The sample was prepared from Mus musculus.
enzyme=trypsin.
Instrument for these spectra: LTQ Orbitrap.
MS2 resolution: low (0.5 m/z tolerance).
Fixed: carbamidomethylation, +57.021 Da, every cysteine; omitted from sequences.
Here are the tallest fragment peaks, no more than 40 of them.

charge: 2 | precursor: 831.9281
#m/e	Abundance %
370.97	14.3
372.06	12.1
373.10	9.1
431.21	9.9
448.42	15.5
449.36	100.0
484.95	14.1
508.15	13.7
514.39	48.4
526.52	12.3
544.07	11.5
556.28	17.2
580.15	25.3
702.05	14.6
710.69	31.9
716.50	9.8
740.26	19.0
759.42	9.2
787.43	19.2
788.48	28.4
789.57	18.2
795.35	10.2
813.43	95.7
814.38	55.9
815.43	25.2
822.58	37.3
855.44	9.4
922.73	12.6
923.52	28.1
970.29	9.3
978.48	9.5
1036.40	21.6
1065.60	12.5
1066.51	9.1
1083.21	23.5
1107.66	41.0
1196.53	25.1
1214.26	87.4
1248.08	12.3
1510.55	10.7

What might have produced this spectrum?
LEQGQAIDDLMPAQK[+6.0201]
Assignment confidence: 0.99
Other possibilities: none

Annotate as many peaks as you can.
449.36 y4; 1214.26 b11; 1107.66 y10; 822.58 precursor-H2O++; 710.69 y13++; 923.52 y8; 580.15 y5; 1196.53 b11-H2O; 1083.21 b10; 1036.40 y9; 740.26 b7; 556.28 b5; 370.97 b3; 1510.55 b14; 431.21 y4-H2O; 855.44 b8; 970.29 b9

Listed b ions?
b3, b5, b7, b8, b9, b10, b11 and b14.

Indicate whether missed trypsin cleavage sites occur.
There are none.

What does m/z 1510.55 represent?
m/z 1510.55 is identified as b14, representing the first 14 residues (LEQGQAIDDLMPAQ), charge 1+.

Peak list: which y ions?
y4, y5, y8, y9, y10 and y13.